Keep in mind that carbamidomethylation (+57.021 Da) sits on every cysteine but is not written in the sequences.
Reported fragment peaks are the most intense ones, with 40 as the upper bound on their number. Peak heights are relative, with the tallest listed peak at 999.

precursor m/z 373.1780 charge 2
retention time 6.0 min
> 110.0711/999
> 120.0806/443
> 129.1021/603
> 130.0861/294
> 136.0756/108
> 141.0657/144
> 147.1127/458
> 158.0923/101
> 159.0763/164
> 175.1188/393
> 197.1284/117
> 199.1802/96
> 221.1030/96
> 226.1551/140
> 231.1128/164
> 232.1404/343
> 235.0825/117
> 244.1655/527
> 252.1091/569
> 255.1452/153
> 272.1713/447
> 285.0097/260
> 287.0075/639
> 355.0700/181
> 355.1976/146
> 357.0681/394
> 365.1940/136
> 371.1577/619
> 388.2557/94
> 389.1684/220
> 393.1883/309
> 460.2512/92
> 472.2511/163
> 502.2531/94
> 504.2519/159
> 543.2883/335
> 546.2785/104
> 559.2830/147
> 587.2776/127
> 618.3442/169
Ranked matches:
1. GEGTEPR [60%]
2. ASDAEPR [10%]
More than one sequence is compatible with the scan.
Precursor neutral mass: 744.341 Da
Peak identities, taking the likeliest candidate:
> 110.0711/999 [?]
> 120.0806/443 [?]
> 129.1021/603 [?]
> 130.0861/294 [?]
> 136.0756/108 [?]
> 141.0657/144 [?]
> 147.1127/458 [?]
> 158.0923/101 [y(1)-NH3]
> 159.0763/164 [a(2)]
> 175.1188/393 [y(1)]
> 197.1284/117 [?]
> 199.1802/96 [?]
> 221.1030/96 [?]
> 226.1551/140 [?]
> 231.1128/164 [?]
> 232.1404/343 [?]
> 235.0825/117 [?]
> 244.1655/527 [?]
> 252.1091/569 [?]
> 255.1452/153 [y(2)-NH3]
> 272.1713/447 [y(2)]
> 285.0097/260 [?]
> 287.0075/639 [?]
> 355.0700/181 [?]
> 355.1976/146 [?]
> 357.0681/394 [?]
> 365.1940/136 [?]
> 371.1577/619 [?]
> 388.2557/94 [?]
> 389.1684/220 [?]
> 393.1883/309 [?]
> 460.2512/92 [?]
> 472.2511/163 [?]
> 502.2531/94 [y(4)]
> 504.2519/159 [?]
> 543.2883/335 [?]
> 546.2785/104 [?]
> 559.2830/147 [y(5)]
> 587.2776/127 [?]
> 618.3442/169 [?]

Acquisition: The sample is from Homo sapiens. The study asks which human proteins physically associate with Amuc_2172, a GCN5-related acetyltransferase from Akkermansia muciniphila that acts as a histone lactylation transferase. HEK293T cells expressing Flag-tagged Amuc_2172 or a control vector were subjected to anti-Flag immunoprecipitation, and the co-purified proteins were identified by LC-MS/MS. Experimental condition: strain: HEK293T; material: cells; genotype: overexpression of Flag-tagged Amuc_2172; treatment: bait: Flag-Amuc_2172; extract: anti-Flag immunoprecipitation. Protein cleavage by trypsin. Acquired on Orbitrap Fusion Lumos with HCD.